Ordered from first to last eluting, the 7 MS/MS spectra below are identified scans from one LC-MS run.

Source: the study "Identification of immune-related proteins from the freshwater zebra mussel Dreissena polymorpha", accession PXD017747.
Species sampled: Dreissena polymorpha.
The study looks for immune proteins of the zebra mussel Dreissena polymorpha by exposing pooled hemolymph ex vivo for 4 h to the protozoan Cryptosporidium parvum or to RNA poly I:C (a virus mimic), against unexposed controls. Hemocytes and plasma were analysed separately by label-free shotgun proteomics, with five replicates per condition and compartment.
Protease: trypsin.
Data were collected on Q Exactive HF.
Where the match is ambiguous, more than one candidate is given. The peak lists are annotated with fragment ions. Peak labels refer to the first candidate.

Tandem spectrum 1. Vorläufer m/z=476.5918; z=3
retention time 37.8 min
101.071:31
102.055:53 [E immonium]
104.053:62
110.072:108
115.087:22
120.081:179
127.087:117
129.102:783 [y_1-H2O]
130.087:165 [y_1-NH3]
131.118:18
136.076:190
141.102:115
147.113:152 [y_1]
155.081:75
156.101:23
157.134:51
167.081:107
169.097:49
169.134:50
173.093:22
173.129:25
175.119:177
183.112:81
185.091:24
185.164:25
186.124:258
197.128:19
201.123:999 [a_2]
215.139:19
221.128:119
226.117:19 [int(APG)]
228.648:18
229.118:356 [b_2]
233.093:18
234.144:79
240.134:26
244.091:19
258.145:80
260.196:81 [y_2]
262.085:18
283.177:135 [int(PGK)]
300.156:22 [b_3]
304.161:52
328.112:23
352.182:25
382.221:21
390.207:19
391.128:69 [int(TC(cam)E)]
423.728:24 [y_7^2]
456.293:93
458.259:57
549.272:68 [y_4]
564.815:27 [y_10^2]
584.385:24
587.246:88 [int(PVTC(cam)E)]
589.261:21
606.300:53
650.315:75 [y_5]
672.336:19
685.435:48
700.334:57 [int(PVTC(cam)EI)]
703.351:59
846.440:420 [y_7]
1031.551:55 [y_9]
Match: DLAPGKPVTC(cam)EIK
Confidence: high
Alternatives: nothing close
Intensity explained: 57%
Residues whose order the peaks leave open: D1-L2, G5-K6, P7-V8, C10-E11

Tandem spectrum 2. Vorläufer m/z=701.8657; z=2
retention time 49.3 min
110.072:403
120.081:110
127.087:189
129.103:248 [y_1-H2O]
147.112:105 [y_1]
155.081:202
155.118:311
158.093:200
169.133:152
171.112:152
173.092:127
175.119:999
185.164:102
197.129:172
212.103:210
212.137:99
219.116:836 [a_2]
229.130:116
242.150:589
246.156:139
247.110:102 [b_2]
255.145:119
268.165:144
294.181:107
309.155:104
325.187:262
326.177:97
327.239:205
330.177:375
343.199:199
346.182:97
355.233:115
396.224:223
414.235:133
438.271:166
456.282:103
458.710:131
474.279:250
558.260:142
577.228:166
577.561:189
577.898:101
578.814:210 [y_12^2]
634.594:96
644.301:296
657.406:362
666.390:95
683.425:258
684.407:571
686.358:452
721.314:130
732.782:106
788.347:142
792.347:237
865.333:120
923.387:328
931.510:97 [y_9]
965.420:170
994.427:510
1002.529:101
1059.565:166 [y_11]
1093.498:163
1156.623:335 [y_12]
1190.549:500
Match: M(ox)VPGAGATEIELAK
Confidence: fairly high
Alternatives: nothing close
Intensity explained: 15%
Residues whose order the peaks leave open: M1-V2, G4-A5, G6-A13
Probable co-eluting peptide: GGPPVAMAMC(cam)SAPR, charge 2, m/z 701.32; its peaks: y_1 175.119, b_3 212.103, b_4 309.155, y_6 721.314, y_7 792.347, y_8 923.387, y_9 994.427, y_10 1093.498, y_11 1190.549

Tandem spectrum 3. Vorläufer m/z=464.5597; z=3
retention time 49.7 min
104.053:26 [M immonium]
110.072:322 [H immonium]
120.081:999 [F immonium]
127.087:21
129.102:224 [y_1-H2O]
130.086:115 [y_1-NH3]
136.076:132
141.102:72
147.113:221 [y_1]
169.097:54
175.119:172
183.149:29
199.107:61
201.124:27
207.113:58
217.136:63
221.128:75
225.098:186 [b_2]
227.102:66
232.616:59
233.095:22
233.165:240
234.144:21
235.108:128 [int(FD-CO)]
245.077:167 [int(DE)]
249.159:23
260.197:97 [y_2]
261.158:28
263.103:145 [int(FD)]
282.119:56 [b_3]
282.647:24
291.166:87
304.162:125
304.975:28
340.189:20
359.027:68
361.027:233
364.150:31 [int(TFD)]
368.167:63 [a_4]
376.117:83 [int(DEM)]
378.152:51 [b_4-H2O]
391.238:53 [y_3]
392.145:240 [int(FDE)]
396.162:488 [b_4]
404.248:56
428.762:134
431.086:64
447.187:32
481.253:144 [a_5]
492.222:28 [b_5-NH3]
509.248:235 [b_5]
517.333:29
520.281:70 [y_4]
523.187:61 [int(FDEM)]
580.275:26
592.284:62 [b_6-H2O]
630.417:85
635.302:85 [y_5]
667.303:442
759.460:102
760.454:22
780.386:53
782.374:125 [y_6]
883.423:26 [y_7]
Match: HSGNITFDEMIK
Confidence: high
Alternatives: nothing close
Intensity explained: 61%
Residues whose order the peaks leave open: H1-S2

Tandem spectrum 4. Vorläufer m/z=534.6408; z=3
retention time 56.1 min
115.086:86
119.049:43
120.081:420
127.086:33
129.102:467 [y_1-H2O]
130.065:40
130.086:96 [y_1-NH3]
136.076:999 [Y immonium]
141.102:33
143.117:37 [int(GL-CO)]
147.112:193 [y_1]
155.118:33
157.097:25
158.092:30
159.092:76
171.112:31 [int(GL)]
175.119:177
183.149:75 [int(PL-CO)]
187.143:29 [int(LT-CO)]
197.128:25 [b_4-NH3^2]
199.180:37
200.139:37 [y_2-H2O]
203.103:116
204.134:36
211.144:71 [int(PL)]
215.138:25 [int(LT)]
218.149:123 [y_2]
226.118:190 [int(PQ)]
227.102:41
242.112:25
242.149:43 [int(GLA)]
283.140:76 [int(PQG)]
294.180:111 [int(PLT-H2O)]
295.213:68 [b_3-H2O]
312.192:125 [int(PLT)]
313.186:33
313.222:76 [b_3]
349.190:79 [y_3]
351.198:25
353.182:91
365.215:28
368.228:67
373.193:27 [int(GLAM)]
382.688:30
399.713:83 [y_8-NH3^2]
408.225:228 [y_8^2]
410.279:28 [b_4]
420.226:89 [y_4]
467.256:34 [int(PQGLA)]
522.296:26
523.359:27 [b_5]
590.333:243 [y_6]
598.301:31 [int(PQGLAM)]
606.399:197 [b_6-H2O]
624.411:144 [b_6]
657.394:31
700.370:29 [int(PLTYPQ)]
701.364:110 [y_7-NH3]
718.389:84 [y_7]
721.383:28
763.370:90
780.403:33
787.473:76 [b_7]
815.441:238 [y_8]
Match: KLAPLTYPQGLAMAK
Confidence: high
Alternatives: nothing close
Intensity explained: 73%
Residues whose order the peaks leave open: K1-A3, G10-L11

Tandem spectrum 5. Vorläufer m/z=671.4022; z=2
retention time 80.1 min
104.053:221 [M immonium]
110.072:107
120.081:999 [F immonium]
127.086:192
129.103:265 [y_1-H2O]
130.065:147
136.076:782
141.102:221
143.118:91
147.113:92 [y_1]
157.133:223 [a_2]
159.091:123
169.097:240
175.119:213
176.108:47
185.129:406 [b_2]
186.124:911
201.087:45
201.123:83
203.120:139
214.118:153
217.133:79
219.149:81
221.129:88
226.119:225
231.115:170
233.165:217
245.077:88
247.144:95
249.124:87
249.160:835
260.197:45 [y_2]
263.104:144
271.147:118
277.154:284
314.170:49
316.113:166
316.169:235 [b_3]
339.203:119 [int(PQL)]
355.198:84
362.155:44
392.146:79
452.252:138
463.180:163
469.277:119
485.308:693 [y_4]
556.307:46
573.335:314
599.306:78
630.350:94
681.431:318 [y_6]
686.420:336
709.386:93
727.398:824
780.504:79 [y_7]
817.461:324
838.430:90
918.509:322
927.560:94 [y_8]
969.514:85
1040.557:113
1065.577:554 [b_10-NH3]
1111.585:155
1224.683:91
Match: AIMVFVPVPQLK
Confidence: high
Alternatives: nothing close
Intensity explained: 31%
Residues whose order the peaks leave open: A1-I2, P7-V8, P9-Q10

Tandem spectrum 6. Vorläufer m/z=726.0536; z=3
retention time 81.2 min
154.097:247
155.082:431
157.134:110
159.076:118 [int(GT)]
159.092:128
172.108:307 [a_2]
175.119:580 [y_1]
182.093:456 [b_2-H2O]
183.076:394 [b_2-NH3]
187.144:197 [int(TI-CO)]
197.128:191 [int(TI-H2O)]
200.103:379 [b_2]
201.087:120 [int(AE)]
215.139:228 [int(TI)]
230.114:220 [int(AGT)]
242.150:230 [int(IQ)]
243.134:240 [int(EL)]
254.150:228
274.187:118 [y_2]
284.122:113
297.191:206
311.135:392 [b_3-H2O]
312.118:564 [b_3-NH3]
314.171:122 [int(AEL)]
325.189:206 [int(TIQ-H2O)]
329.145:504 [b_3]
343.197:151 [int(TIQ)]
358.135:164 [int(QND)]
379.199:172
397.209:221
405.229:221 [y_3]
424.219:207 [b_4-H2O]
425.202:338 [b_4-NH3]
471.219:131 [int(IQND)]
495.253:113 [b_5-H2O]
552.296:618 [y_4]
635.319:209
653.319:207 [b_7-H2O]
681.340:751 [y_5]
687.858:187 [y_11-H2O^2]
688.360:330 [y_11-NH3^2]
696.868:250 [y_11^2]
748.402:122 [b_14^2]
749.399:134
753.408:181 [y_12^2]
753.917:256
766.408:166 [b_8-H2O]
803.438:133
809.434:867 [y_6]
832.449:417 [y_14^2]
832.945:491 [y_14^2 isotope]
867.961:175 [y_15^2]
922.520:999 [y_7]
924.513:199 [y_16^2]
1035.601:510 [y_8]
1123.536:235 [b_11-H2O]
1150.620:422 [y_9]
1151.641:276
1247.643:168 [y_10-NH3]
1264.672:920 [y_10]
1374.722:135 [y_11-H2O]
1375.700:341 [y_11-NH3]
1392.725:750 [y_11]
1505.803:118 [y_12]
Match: QAELAGTIQNDILKEFMVR
Confidence: high
Alternatives: nothing close
Intensity explained: 85%
Residues whose order the peaks leave open: Q1-A2, G6-T7

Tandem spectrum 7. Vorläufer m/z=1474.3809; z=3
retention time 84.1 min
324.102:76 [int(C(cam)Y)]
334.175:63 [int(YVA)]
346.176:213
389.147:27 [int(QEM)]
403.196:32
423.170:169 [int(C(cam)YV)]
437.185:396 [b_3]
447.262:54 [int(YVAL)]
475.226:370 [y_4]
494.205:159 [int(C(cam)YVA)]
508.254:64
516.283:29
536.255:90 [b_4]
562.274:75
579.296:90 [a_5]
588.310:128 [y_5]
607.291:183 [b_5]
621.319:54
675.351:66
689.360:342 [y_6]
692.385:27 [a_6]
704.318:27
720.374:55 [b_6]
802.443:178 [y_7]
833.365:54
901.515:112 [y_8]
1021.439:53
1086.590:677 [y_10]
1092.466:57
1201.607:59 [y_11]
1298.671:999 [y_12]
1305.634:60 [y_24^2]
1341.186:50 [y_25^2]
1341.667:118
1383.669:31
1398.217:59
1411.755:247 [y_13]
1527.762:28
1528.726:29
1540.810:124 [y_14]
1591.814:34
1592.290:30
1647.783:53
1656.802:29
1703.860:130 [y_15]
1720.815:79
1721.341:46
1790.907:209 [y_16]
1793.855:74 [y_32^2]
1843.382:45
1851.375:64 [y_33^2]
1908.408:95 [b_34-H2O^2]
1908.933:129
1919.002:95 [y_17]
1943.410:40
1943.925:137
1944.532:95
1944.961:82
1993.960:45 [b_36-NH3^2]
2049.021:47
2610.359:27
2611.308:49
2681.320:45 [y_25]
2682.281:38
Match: LC(cam)YVALDFEQEMQIASTSSSLEKSYELPDGQVITIGNER
Confidence: high
Alternatives: nothing close
Intensity explained: 74%
Residues whose order the peaks leave open: L1-Y3, F8-I14, S16-E22, G30-Q31, G36-R39